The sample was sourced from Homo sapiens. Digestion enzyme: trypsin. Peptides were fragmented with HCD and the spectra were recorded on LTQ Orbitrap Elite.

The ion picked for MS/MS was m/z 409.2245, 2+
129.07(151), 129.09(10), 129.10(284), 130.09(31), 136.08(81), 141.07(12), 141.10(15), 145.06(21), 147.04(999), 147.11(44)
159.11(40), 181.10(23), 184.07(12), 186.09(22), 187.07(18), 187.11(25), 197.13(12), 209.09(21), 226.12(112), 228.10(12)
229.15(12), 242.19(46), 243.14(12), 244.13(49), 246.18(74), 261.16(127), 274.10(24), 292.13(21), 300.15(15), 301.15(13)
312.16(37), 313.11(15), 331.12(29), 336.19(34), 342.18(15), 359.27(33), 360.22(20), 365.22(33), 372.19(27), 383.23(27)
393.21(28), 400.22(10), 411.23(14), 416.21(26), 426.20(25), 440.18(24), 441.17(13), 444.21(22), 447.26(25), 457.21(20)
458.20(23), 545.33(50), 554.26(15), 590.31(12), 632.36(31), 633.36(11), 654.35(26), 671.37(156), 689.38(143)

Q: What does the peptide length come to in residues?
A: The peptide is 9 residues long.

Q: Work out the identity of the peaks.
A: y2 at 246.18, y3 at 359.27, y5 at 545.33, y6 at 632.36, y7 at 689.38, b2 at 129.07, b3 at 186.09, y2-NH3 at 229.15, y7-H2O at 671.37, y7-H2O^2 at 336.19, b6-H2O at 441.17, parent-H2O^2 at 400.22, internal SGE at 274.10, internal GEL at 300.15, internal GSGE at 331.12

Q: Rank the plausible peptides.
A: GAGSGELKV (almost certain)

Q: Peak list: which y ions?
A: y2, y3, y5, y6 and y7.

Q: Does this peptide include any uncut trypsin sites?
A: Count: 1. Location: after K8.